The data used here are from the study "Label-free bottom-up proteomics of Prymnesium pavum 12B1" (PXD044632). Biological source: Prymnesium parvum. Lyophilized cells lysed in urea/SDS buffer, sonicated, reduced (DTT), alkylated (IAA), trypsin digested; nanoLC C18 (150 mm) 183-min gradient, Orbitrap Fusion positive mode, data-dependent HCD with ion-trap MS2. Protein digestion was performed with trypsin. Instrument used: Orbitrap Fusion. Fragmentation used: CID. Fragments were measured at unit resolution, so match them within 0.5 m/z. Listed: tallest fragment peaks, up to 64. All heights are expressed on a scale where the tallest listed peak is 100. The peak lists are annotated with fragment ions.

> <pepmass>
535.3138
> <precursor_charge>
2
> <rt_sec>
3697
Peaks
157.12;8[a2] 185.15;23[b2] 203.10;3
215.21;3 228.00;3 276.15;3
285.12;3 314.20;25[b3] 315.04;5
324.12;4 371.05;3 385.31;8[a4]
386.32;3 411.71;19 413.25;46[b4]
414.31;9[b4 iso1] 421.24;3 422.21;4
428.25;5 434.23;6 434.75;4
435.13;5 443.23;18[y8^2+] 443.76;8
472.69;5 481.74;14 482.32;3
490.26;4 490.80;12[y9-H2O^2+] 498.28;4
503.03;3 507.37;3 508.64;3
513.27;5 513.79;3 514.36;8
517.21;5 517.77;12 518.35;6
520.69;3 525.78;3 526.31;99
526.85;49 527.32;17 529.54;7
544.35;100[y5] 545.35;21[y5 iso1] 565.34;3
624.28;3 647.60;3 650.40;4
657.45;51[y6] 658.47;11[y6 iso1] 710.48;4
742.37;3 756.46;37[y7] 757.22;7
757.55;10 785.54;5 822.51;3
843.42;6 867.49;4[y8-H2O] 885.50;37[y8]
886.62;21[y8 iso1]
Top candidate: ALEVIPNSVK (prob. 0.90)
Formula: C48H84N12O15
Calculated mass: 1068.6179 Da
Mass error: -4.5 ppm
Matched intensity: 52%
Backbone bonds with an ion: 4 of 9
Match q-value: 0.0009
From protein: PRP1 splicing factor N-terminal domain-containing protein (AB1Y20_001485, A0AB34K8T4)
Measured neutral mass: 1068.613 Da
Order not shown by the fragments: A1-L2, P6-K10